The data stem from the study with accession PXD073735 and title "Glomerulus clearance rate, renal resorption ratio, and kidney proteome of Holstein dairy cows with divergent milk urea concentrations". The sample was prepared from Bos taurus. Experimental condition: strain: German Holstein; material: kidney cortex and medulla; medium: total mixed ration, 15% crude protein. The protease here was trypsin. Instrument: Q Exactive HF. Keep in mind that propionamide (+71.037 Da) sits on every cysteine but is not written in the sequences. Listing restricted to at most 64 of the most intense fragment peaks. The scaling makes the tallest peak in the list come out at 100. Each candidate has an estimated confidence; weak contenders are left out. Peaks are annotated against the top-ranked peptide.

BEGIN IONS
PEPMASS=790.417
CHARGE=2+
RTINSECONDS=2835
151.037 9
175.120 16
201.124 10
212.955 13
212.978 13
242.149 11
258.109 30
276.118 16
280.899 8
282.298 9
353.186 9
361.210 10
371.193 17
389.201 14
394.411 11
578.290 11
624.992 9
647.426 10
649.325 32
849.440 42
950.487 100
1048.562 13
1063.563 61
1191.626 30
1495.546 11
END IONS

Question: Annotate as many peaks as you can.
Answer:
175.120: y1 +R
578.290: y5
649.325: y6 +A
849.440: y8 +SL
950.487: y9 +T
1063.563: y10 +I
1191.626: y11 +Q
276.118: b3 +TSS
389.201: b4 +L
258.109: b3-18
371.193: b4-18
361.210: a4
201.124: internal SL
242.149: internal LQ

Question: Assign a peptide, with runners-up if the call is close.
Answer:
  TSSLQITSLANSTTR: firm

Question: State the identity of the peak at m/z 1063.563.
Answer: Assignment for m/z 1063.563: y10, i.e. the last 10 residues (ITSLANSTTR), charge 1+.